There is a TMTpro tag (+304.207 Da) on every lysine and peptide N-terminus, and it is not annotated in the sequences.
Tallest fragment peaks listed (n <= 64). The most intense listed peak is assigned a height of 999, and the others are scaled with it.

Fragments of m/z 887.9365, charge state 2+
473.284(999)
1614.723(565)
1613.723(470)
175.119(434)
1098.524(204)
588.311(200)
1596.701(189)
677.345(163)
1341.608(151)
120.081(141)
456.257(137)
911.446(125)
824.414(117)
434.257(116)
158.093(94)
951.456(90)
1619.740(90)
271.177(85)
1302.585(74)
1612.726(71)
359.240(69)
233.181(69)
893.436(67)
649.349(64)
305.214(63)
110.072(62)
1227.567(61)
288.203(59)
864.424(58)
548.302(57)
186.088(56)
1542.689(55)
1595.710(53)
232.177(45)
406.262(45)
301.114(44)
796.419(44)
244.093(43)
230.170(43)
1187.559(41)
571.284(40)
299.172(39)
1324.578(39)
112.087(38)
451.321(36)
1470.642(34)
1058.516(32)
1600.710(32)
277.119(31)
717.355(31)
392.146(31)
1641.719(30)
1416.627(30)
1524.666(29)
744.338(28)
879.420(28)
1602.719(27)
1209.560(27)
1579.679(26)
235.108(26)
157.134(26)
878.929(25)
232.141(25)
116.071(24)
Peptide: ENEFSFEDNAIR 0.99
Molecular formula: C71[13C]7H116N18[15N]2O27 | Calculated monoisotopic mass: 1773.8494 Da | Precursor error: +5.1 ppm | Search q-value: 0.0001 | Precursor neutral mass: 1773.858 Da | Order taken from the database: none
Interpreted peaks: 175.119: y1 +R, 288.203: y2 +I, 359.240: y3 +A, 473.284: y4 +N, 588.311: y5 +D, 717.355: y6 +E, 864.424: y7 +F, 951.456: y8 +S, 1098.524: y9 +F, 1227.567: y10 +E, 1341.608: y11 +N, 434.257: b1 +E, 548.302: b2 +N, 677.345: b3 +E, 824.414: b4 +F, 911.446: b5 +S, 1058.516: b6 +F, 1187.559: b7 +E, 1302.585: b8 +D, 1416.627: b9 +N, 158.093: y1-17, 271.177: y2-17, 456.257: y4-17, 571.284: y5-17, 1209.560: y10-18, 1324.578: y11-17, 893.436: b5-18, 1470.642: b10-17, 406.262: a1, 649.349: a3, 796.419: a4, 878.929: prec-18(2+), 879.420: prec-17(2+), 186.088: int(NA), 235.108: int(FS), 244.093: int(NE), 277.119: int(EF), 299.172: int(NAI), 301.114: int(DNA), 392.146: int(FED), 112.087: imm R-17, 120.081: imm F, 305.214: intact tag

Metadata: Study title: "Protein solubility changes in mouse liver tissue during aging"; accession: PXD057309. The sample analysed here came from Mus musculus. Liver fractions run on short gels, in-gel trypsin digestion, TMT 18-plex labelling, pooled, basic pH reverse-phase offline fractionation, nano C18 acidic LC-MS/MS (90 min) in data-dependent HCD mode. The sample: run type: fraction series; material: liver; fraction: 15. Digestion was done with trypsin. Acquisition: HCD on Orbitrap Exploris 480.